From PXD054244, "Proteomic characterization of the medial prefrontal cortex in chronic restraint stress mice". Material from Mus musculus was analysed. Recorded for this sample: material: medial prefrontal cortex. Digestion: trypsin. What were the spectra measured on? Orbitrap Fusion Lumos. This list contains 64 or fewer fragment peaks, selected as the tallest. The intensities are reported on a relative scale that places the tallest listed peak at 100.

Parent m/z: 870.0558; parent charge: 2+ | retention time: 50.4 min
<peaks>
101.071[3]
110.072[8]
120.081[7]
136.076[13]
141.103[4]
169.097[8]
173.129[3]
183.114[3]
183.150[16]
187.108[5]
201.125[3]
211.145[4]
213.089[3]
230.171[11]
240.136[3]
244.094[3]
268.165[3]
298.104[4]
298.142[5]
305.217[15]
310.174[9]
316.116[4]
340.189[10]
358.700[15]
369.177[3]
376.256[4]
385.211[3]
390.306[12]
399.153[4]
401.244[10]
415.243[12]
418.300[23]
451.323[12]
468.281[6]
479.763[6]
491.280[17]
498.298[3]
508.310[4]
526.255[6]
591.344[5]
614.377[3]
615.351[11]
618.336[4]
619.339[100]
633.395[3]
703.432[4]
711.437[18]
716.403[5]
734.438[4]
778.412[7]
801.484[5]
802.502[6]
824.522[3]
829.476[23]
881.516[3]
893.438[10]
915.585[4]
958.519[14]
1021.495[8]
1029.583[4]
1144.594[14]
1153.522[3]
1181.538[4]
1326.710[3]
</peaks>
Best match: [+304.2071]-LPTSVLLPYK[+304.2071], probability 99%
Modifications: a TMTpro tag on the N-terminus and a TMTpro tag on K10; Chemical formula: C71[13C]14H141N13[15N]4O20; Theoretical neutral mass: 1738.0890 Da; Intensity explained: 20%; Cleavages seen: 6 of 9; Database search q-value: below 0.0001; Species: Mus musculus; Precursor neutral mass: 1738.097 Da
Annotation: {"immonium Y": 136.076, "tag ion": 305.217, "a1": 390.306, "b1": 418.300, "y1": 451.323, "b4": 703.432, "y3": 711.437, "b5": 802.502, "y4": 824.522, "b6": 915.585}